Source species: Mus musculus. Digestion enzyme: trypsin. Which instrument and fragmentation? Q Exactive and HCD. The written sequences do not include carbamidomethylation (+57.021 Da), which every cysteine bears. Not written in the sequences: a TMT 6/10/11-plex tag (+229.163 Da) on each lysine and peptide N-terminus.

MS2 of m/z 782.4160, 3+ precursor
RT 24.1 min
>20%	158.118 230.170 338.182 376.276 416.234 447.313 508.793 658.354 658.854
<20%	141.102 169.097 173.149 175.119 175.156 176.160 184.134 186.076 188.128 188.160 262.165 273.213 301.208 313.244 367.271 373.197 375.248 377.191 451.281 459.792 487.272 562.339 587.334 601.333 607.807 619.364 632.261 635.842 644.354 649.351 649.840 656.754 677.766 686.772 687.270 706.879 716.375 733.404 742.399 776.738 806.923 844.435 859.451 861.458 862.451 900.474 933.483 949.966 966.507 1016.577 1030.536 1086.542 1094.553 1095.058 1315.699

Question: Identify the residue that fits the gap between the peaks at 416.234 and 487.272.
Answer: The gap amounts to 71.038; the matching residue is alanine (A) at residue mass 71.037.

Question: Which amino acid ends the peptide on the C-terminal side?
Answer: Lysine, written K.

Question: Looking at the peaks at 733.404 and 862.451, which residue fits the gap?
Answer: It works out to 129.047, which fits glutamate (E) (residue mass 129.043).

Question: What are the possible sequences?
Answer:
* ADAGKDANNPAENGDAK, 0.99

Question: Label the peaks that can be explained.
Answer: y1 = 376.276 | y2 = 447.313 | y3 = 562.339 | y4 = 619.364 | y5 = 733.404 | y6 = 862.451 | y7 = 933.483 | y8 = 1030.536 | b1 = 301.208 | b2 = 416.234 | b3 = 487.272 | b5++ = 451.281 | b6 = 1016.577 | b6++ = 508.793 | b8++ = 601.333 | b9 = 1315.699 | b9++ = 658.354 | b10++ = 706.879 | b11++ = 742.399 | b12++ = 806.923 | b15++ = 949.966 | y5-NH3 = 716.375 | y6-H2O = 844.435 | b9-H2O++ = 649.351 | b9-NH3++ = 649.840 | a1 = 273.213 | parent-NH3+++ = 776.738 | int PA-CO = 141.102 | int PA = 169.097 | cleaved tag = 230.170 | b9++ iso1 = 658.854

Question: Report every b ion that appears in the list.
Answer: b1, b2, b3, b5, b6, b8, b9, b10, b11, b12 and b15.

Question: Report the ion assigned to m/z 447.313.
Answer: The ion observed at m/z 447.313 is y2. It represents the last 2 residues (AK), charge 1+.

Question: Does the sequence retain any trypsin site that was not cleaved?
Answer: 1, located after K5.

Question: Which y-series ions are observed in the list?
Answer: y1, y2, y3, y4, y5, y6, y7 and y8.